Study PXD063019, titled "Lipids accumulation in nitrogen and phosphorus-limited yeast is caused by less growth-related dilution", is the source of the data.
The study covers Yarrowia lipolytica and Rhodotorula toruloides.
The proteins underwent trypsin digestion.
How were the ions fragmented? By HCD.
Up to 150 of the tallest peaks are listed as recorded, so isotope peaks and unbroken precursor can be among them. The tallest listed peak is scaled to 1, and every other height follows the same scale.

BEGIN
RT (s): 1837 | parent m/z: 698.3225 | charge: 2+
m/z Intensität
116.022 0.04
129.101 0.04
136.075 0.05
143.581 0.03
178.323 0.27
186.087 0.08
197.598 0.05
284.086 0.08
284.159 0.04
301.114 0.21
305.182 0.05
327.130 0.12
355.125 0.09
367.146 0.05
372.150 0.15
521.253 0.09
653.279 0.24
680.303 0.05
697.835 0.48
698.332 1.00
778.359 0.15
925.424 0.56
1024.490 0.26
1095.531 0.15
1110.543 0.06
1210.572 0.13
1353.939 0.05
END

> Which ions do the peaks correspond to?
305.18 -> y3; 521.25 -> y5; 778.36 -> y7; 925.42 -> y8; 1024.49 -> y9; 1095.53 -> y10; 1210.57 -> y11; 186.09 -> b2; 301.11 -> b3; 372.15 -> b4; 129.10 -> y1-H2O; 284.09 -> b3-NH3; 355.13 -> b4-NH3

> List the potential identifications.
ANDAVFEQSEASK, probability 99%

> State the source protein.
ATP synthase subunit gamma (AAT19DRAFT_11958, A0A061B2X6, Rhodotorula toruloides), residues 77 to 89 (not unique: other genes encoding it, 1).

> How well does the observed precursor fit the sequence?
Theoretical m/z 698.3230; mass error -0.7 ppm.

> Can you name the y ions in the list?
y3, y5, y7, y8, y9, y10 and y11.

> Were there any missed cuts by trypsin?
Zero missed sites.